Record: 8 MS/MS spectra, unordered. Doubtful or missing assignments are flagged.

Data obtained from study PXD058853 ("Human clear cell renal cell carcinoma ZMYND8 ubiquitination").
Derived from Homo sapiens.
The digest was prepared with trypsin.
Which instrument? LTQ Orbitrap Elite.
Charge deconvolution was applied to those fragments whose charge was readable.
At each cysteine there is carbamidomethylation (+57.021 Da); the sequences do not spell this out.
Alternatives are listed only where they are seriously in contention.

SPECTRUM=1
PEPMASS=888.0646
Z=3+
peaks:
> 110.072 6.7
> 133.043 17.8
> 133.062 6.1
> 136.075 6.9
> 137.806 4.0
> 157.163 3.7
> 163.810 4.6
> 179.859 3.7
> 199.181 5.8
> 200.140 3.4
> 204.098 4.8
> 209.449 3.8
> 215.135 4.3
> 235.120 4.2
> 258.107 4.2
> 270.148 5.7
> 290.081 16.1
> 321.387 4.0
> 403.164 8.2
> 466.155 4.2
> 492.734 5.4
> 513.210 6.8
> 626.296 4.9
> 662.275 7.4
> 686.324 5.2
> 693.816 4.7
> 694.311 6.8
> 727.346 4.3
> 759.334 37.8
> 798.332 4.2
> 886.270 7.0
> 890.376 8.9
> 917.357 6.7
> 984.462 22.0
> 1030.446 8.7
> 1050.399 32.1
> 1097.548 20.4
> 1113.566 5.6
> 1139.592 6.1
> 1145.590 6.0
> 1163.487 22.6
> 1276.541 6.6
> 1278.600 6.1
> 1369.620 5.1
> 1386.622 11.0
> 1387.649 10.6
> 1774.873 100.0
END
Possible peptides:
1. LLQEQDQELCEILCMPHYDID (90%)
Assignments: 110.072 [immonium H], 133.043 [immonium C(cam)], 136.075 [immonium Y], 199.181 [a2+], 403.164 [internal-ELC], 513.210 [internal-PHYD], 626.296 [internal-PHYDI], 662.275 [y5+], 694.311 [y11-H2O++], 759.334 [y6+], 890.376 [y7+], 984.462 [b8+], 1050.399 [y8+], 1097.548 [b9+], 1163.487 [y9+], 1386.622 [b11+]

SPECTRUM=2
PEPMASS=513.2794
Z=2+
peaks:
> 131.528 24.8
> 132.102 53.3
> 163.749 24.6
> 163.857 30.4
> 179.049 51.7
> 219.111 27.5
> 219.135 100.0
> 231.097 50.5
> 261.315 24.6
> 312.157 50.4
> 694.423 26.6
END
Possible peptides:
1. TETPPPLASL (85%)
Assignments: 132.102 [y1+], 219.135 [y2+], 231.097 [b2+], 694.423 [y7+]

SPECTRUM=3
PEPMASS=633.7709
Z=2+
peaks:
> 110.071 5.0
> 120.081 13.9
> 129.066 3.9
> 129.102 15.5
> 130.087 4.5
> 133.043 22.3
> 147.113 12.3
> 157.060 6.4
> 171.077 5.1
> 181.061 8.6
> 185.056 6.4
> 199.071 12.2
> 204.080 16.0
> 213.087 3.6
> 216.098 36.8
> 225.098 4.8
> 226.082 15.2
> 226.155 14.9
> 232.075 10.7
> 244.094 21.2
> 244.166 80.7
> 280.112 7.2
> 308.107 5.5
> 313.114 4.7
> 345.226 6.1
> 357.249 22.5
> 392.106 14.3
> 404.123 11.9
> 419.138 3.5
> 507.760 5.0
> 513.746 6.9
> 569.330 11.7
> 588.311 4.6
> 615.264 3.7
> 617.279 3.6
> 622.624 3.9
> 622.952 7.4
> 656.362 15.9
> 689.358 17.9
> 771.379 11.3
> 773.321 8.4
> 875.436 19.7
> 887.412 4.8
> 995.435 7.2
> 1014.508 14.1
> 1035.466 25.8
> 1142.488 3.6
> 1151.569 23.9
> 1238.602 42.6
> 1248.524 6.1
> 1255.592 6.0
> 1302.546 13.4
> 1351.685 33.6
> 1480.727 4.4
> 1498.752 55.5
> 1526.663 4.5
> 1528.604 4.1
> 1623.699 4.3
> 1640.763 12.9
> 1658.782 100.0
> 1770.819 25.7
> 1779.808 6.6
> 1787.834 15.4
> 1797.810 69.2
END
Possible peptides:
1. CACWTQDGLR (85%)
Assignments: 133.043 [a1+], 204.080 [a2+], 232.075 [b2+], 345.226 [y3+], 392.106 [b3+], 588.311 [y5+], 689.358 [y6+], 875.436 [y7+], 1035.466 [y8+]

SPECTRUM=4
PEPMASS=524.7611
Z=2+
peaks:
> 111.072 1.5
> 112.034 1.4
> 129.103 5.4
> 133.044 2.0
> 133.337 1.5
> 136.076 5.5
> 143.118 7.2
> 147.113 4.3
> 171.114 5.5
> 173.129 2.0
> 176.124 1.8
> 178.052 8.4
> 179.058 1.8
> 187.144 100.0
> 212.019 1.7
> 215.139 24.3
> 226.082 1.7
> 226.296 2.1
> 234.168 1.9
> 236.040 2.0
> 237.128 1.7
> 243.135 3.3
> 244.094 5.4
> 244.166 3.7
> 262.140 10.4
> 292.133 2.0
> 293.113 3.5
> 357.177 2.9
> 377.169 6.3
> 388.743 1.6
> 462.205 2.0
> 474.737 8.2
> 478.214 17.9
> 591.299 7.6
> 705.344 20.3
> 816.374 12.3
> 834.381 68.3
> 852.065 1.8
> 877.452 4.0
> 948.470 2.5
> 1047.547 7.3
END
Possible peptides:
1. TLENITDDK (99%)
Assignments: 129.103 [y1-H2O+], 147.113 [y1+], 187.144 [a2+], 215.139 [b2+], 226.082 [internal-EN-H2O], 243.135 [internal-LE], 244.094 [internal-EN], 262.140 [y2+], 357.177 [internal-LEN], 377.169 [y3+], 478.214 [y4+], 591.299 [y5+], 705.344 [y6+], 816.374 [y7-H2O+], 834.381 [y7+]

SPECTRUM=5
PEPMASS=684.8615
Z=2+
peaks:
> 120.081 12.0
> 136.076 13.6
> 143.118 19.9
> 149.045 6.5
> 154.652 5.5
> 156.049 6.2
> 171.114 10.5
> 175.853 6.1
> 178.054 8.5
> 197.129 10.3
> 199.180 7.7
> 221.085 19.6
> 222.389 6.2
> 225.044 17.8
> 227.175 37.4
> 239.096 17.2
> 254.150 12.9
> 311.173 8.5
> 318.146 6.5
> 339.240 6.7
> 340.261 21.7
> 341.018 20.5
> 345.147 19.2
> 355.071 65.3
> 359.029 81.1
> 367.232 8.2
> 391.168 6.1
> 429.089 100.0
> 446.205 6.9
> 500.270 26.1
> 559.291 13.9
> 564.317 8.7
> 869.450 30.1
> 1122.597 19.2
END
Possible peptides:
1. IGPYQPNVPVGID (75%)
Assignments: 136.076 [immonium Y], 143.118 [a2+], 171.114 [b2+], 500.270 [y5+], 559.291 [b5+], 869.450 [b8+], 1122.597 [b11+]

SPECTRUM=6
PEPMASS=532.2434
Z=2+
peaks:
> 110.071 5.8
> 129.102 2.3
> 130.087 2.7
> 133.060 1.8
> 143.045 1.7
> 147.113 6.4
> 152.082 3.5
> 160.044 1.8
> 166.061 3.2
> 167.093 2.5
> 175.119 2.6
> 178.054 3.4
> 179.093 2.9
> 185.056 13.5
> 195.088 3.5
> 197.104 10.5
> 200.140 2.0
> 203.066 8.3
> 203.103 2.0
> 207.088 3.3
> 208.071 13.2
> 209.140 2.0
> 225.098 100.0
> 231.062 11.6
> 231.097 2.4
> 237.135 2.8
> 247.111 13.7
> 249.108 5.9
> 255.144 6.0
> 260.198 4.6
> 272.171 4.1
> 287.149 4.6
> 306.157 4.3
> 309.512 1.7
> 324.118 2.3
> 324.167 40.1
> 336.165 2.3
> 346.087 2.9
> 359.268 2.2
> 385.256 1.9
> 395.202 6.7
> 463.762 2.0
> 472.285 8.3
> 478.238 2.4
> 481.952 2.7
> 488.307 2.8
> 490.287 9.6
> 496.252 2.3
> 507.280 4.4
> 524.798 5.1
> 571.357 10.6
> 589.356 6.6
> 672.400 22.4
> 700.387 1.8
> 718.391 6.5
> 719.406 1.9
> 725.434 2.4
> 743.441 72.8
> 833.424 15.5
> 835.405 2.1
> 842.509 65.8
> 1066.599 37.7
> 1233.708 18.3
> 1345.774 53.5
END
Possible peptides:
1. DDDETEVLK (90%)
Assignments: 129.102 [y1-H2O+], 130.087 [y1-NH3+], 147.113 [y1+], 203.066 [a2+], 231.062 [b2+], 260.198 [y2+], 346.087 [b3+], 359.268 [y3+], 488.307 [y4+], 589.356 [y5+], 700.387 [y6-H2O+], 718.391 [y6+], 833.424 [y7+]

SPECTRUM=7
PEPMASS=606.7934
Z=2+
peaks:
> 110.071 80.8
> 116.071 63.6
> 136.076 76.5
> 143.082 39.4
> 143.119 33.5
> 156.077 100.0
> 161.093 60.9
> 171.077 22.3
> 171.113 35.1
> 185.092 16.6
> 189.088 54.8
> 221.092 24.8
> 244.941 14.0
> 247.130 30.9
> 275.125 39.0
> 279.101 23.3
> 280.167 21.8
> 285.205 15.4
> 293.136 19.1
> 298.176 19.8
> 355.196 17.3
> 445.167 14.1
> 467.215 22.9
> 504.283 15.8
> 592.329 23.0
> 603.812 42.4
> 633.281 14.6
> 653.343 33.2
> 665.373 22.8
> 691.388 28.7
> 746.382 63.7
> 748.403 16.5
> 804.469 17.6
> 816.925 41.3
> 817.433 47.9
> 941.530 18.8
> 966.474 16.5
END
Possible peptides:
1. YDPSIGIYGLD (60%)
Assignments: 136.076 [immonium Y], 247.130 [y2+], 279.101 [b2+], 445.167 [b4-H2O+], 467.215 [y4+], 633.281 [b6+], 746.382 [b7+], 966.474 [b9+]

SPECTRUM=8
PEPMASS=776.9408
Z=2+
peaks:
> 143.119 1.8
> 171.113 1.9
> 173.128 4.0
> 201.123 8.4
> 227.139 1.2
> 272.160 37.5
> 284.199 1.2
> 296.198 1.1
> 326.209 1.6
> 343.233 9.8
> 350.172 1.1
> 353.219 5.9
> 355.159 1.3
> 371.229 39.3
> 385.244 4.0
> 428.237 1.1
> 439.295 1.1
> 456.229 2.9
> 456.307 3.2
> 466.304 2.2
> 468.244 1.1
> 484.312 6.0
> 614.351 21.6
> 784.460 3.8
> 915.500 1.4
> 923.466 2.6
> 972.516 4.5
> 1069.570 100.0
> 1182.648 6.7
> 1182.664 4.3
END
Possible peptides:
1. SLAVIPGMGIPEQLK (99%)
Assignments: 143.119 [internal-AV-CO], 171.113 [internal-AV], 173.128 [a2+], 201.123 [b2+], 272.160 [b3+], 284.199 [internal-LAV], 343.233 [a4+], 353.219 [b4-H2O+], 355.159 [internal-PEQ], 371.229 [b4+], 456.229 [internal-PGMGI], 466.304 [b5-H2O+], 468.244 [internal-IPEQ], 484.312 [b5+], 614.351 [y5+], 784.460 [y7+], 915.500 [y8+], 972.516 [y9+], 1069.570 [y10+], 1182.648 [y11+]